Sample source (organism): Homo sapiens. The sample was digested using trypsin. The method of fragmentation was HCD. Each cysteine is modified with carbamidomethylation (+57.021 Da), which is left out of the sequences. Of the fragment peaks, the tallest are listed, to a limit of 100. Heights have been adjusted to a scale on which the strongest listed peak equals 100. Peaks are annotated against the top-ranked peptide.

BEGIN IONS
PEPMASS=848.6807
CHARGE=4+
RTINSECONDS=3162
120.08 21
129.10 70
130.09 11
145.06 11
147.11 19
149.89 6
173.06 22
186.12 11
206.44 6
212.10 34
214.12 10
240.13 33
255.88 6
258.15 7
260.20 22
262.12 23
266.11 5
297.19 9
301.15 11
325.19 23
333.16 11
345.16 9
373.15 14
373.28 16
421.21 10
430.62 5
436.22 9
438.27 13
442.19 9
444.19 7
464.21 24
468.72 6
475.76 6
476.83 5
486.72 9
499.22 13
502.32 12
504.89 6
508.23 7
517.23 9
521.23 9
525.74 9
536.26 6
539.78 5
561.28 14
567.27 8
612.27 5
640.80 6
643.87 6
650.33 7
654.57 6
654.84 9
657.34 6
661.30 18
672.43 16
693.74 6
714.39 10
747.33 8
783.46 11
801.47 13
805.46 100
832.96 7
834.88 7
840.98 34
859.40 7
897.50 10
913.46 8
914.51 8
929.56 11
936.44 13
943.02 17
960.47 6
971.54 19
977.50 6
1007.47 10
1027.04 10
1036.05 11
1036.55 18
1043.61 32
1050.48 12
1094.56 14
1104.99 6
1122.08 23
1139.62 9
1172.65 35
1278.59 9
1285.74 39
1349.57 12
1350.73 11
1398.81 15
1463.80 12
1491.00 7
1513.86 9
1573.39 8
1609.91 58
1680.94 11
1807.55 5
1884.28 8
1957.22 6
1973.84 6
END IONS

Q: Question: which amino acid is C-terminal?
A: Lysine, K.

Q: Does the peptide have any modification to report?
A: Yep: carbamylation on the N-terminus.

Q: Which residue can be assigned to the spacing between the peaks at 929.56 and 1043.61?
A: A difference of 114.05 is observed; it matches asparagine (N), residue mass 114.04.

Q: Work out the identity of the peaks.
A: {"y1": 147.11, "y2": 260.20, "y3": 373.28, "y4": 502.32, "y6": 672.43, "y7": 801.47, "y8": 929.56, "y9": 1043.61, "y10": 1172.65, "y11": 1285.74, "y12": 1398.81, "y14": 1609.91, "y14 2+": 805.46, "y15": 1680.94, "y15 2+": 840.98, "y16 2+": 914.51, "y17 2+": 943.02, "y18 2+": 971.54, "y19 2+": 1036.05, "y21 2+": 1122.08, "b1": 173.06, "b2": 301.15, "b3": 464.21, "b4": 521.23, "b8": 936.44, "b8 2+": 468.72, "b9": 1050.48, "b9 2+": 525.74, "b12 2+": 661.30, "y1-H2O": 129.10, "y1-NH3": 130.09, "y7-H2O": 783.46, "y19-H2O 2+": 1027.04, "b6-NH3": 747.33, "b9-NH3 2+": 517.23, "a1": 145.06, "a3": 436.22, "int GK": 186.12, "int PN": 212.10, "int NV": 214.12, "int KE-H2O": 240.13, "int KE": 258.15, "int GGF": 262.12, "int PNI": 325.19, "int GGFA": 333.16, "int PNIL": 438.27, "imm. F": 120.08, "y19 2+ isotope": 1036.55}

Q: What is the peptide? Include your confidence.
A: (+43.01)-EKYGKDATNVGDEGGFAPNILENKEGLELLK
Posterior probability: 99%
Could also be: none close